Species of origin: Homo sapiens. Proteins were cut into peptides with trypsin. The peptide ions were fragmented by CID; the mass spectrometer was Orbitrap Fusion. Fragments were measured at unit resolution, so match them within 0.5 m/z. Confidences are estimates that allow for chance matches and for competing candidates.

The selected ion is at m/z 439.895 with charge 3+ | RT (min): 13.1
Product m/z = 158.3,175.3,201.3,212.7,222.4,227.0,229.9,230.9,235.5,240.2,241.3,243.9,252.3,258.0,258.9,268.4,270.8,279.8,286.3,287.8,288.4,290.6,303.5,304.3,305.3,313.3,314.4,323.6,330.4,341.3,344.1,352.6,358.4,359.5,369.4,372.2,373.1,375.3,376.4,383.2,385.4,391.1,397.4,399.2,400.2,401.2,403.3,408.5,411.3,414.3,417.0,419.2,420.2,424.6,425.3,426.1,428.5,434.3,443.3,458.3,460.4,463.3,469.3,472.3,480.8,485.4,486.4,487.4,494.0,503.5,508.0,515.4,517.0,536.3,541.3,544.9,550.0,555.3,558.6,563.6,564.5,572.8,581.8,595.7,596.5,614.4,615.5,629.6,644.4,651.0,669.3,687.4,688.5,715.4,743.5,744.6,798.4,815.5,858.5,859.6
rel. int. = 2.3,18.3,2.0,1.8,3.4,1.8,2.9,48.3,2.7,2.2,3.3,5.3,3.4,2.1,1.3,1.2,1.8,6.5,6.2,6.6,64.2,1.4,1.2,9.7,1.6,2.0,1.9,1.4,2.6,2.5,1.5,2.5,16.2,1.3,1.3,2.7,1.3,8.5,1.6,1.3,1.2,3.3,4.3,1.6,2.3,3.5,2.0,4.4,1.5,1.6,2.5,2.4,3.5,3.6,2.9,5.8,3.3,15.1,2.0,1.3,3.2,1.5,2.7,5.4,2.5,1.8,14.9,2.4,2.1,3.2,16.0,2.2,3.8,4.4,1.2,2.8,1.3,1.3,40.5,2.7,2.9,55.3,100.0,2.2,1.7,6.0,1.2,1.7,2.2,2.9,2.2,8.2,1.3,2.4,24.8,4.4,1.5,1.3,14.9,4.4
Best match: [TMT6plex]-QQQEDRER
Probability: 99%
Modified residues: a TMT 6/10/11-plex tag on the N-terminus; Calculated monoisotopic mass: 1316.6636 Da; Bonds covered: 7 of 7; Protein: EMILIN-1 (EMILIN1, Q9Y6C2); Residues: 315-322; Neutral mass: 1316.663 Da; Stretches of unproven order: none
What each peak is: y1+ at 175.3 | y3++ at 230.9 | y4++ at 288.4 | y2+ at 304.3 | a1+ at 330.4 | b1+ at 358.4 | b1+ M+1 at 359.5 | prec-H2O+++ at 434.3 | y3-NH3+ at 443.3 | y3+ at 460.4 | b2-NH3+ at 469.3 | b2+ at 486.4 | b2+ M+1 at 487.4 | b6++ at 508.0 | b7++ at 572.8 | b3+ at 614.4 | b3+ M+1 at 615.5 | y5-NH3+ at 687.4 | y5-NH3+ M+1 at 688.5 | b4+ at 743.5 | b4+ M+1 at 744.6 | b5+ at 858.5 | b5+ M+1 at 859.6